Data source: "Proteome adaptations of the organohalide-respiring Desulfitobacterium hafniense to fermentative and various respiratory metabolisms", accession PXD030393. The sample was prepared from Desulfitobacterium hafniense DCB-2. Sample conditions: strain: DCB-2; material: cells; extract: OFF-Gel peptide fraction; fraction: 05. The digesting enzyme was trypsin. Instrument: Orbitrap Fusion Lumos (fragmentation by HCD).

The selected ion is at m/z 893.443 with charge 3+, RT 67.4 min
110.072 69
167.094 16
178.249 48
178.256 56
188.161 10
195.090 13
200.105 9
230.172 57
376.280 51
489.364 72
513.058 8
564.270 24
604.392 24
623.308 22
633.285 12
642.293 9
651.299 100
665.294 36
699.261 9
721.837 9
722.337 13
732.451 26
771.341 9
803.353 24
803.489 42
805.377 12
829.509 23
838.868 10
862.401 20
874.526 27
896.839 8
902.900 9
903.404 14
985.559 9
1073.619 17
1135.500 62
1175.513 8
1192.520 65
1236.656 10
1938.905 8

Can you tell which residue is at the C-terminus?
Lysine [K].

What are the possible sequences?
[TMT6plex]-SSC[Carbamidomethyl]SPGGTGDGHLM[Dioxidation]AQAAGADLK[TMT6plex] - 90%

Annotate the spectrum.
376.280 is y1, 489.364 is y2, 604.392 is y3, 732.451 is y5, 803.489 is y6, 874.526 is y7, 1073.619 is y9, 1236.656 is y10, 564.270 is b3, 651.299 is b4, 805.377 is b6, 862.401 is b7, 1135.500 is b10, 1192.520 is b11, 665.294 is b12 2+, 721.837 is b13 2+, 803.353 is b14 2+, 838.868 is b15 2+, 902.900 is b16 2+, 985.559 is y8-NH3, 623.308 is a4, 167.094 is int GH-CO, 195.090 is int GH, 200.105 is int AQ, 110.072 is Imm-H, 230.172 is whole tag, 722.337 is b13 2+ isotope, 903.404 is b16 2+ isotope

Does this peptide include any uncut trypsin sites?
None.

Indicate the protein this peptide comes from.
Urocanate reductase (Dhaf_3960, B8FSI5), residues 347 to 369.

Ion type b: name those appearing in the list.
b3, b4, b6, b7, b10, b11, b12, b13, b14, b15 and b16.

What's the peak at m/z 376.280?
mz=376.280; ion=y1; description=the last residue (K), charge 1+